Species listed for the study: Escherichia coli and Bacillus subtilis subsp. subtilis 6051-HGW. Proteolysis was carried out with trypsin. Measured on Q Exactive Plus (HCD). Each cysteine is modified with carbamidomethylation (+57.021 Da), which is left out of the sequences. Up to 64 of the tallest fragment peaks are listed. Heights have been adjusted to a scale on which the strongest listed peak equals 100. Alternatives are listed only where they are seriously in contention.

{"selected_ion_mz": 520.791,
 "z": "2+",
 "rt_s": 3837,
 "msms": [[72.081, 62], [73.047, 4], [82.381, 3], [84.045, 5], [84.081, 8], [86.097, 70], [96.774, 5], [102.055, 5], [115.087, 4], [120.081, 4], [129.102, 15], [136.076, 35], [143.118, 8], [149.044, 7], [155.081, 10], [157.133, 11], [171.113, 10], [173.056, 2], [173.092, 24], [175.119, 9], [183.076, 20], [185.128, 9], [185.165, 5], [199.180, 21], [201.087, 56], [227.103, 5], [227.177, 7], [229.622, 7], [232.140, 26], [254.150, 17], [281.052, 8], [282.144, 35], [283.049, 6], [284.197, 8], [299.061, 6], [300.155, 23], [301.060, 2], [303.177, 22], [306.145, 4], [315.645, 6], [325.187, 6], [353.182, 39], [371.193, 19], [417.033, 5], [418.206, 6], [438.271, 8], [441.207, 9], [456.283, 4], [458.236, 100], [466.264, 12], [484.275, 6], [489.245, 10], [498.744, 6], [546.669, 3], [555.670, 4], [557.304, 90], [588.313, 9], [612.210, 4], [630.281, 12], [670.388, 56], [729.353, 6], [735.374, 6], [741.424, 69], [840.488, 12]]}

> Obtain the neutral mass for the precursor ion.
Neutral mass: 1039.567 Da; formula: (m/z − 1.00728) × 2.

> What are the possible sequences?
- EAVAIVPEGR 0.99

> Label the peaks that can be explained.
  458.236 y4+
  557.304 y5+
  86.097 imm L/I
  741.424 y7+
  72.081 imm V
  670.388 y6+
  201.087 b2+
  353.182 b4-H2O+
  282.144 b3-H2O+
  232.140 y2+
  173.092 a2+
  300.155 b3+
  183.076 b2-H2O+
  371.193 b4+
  840.488 y8+
  466.264 b5-H2O+
  157.133 internal-AI-CO
  171.113 internal-AV
  175.119 y1+
  185.128 internal-AI
  441.207 y4-NH3+
  284.197 internal-VAI
  143.118 internal-AV-CO
  484.275 b5+
  102.055 a1+
  84.045 imm E-H2O
  227.103 internal-PE
  456.283 a5+

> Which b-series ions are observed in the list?
b2, b3, b4 and b5.

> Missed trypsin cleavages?
No.